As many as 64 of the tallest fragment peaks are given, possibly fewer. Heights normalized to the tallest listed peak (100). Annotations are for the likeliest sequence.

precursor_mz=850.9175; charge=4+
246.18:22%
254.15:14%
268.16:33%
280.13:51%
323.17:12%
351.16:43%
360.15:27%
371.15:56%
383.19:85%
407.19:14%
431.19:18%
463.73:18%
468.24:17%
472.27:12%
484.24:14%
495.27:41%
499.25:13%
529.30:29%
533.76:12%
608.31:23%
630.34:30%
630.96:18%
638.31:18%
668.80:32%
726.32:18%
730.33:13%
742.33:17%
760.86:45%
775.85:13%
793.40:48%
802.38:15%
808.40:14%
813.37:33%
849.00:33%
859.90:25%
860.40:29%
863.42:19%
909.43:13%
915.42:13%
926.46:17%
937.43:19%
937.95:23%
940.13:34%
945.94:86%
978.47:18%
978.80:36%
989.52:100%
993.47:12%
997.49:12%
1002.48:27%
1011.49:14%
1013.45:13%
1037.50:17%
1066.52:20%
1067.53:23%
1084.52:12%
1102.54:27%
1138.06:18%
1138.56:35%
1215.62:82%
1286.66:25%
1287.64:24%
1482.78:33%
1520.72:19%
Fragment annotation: y2 (246.18), y4 (472.27), y5 (529.30), y6 (630.34), y7 (793.40), y9 (989.52), y9++ (495.27), y11 (1215.62), y11++ (608.31), y12 (1286.66), y14 (1482.78), y18++ (945.94), y19++ (1002.48), y21++ (1102.54), y22++ (1138.06), b5 (468.24), b10 (1013.45), y18-NH3++ (937.43), y19-H2O++ (993.47), b3-H2O (280.13), b4-H2O (351.16), internal-PAV (268.16), internal-DPF (360.15), internal-PAVD (383.19), internal-PFDA (431.19), y22++ 13C (1138.56)
Candidate: EAPAVDPFDALASILPSADPVAPEPVYTGPEVK plus a calcium ion in place of two protons (+37.947 Da), site not determined (90%)
Protein match: Calpastatin (cast, A0A671UB59) | Location: 217-249 | Protein's organism: Sparus aurata

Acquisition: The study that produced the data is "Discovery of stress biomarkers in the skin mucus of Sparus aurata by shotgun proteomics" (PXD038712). Sample: Sparus aurata. For digestion, trypsin was used. Source instrument: Q Exactive.